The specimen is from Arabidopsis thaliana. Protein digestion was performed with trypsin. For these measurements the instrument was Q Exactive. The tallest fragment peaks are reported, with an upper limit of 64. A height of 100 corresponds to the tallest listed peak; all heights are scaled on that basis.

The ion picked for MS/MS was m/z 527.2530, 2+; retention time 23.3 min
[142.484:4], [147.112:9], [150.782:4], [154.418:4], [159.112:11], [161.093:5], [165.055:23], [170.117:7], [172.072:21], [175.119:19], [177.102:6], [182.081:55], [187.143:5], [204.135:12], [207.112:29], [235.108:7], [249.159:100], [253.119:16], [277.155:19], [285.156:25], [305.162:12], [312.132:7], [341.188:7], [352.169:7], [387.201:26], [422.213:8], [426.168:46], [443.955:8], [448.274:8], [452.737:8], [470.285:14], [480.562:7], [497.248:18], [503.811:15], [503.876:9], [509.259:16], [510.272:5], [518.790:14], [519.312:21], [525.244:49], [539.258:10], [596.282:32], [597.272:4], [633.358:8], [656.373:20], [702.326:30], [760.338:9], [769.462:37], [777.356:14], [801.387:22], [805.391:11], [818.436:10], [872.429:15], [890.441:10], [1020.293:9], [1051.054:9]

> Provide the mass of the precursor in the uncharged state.
1052.491 Da, the result of (m/z minus 1.00728) times 2.

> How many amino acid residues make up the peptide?
Number of residues: 9.

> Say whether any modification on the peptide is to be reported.
No modifications to list.

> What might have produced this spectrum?
#1 YISSHNVAY (98%)

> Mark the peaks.
- a2, 249.159
- y1, 182.081
- b6, 702.326
- int NVA, 285.156
- b7, 801.387
- b2, 277.155
- y2, 253.119
- b8, 872.429
- y7, 777.356
- y8, 890.441
- y7-NH3, 760.338
- int HNVA, 422.213
- y2-H2O, 235.108
- int SSH, 312.132

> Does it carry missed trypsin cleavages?
None present.

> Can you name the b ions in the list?
b2, b6, b7 and b8.

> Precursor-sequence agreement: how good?
The calculated m/z comes out at 527.2536, for an error of -1.2 ppm.

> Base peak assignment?
It is a2 at m/z 249.159: the first 2 residues (YI), charge 1+, minus CO.